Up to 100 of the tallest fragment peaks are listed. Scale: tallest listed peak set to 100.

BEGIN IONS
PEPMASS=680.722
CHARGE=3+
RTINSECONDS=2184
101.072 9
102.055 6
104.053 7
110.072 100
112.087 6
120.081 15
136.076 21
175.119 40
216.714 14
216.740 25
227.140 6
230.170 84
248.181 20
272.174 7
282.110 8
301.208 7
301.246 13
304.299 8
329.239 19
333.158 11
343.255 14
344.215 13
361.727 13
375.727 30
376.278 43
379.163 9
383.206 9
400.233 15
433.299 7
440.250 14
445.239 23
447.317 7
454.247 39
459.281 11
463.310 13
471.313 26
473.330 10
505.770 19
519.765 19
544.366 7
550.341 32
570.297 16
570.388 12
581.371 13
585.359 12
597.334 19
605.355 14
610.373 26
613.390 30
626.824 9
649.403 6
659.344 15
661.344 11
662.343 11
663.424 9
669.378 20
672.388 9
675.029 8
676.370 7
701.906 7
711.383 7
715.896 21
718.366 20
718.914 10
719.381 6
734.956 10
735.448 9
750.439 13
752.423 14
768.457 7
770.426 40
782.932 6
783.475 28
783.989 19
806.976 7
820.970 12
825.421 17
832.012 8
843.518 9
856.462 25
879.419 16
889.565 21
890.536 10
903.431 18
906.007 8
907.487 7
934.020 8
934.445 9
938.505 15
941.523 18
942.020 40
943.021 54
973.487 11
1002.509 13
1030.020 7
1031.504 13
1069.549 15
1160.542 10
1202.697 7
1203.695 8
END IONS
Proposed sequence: [+229.1629]-VFQ[+0.9840]GC[+57.0215]GPPK[+229.1629]PLPAGR (0.65)
Peak assignments:
* 112.087 = R-NH3 immonium
* 120.081 = F immonium
* 175.119 = y1
* 230.170 = intact tag
* 301.246 = a1
* 329.239 = b1
* 383.206 = y4-NH3
* 400.233 = y4
* 581.371 = y9++
* 605.355 = b3
* 610.373 = y6
* 715.896 = b9++
* 782.932 = y13++
* 820.970 = b11++
* 856.462 = y14++
* 879.419 = b6

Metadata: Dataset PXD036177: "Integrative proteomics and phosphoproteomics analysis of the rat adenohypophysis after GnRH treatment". The sample originates from Rattus norvegicus. The sample: material: adenohypophysis; multiplexed conditions: negative control and GnRH (gonadorelin) treated. Digestion of the proteins employed trypsin. Peptides were fragmented with HCD and the spectra were recorded on Q Exactive HF.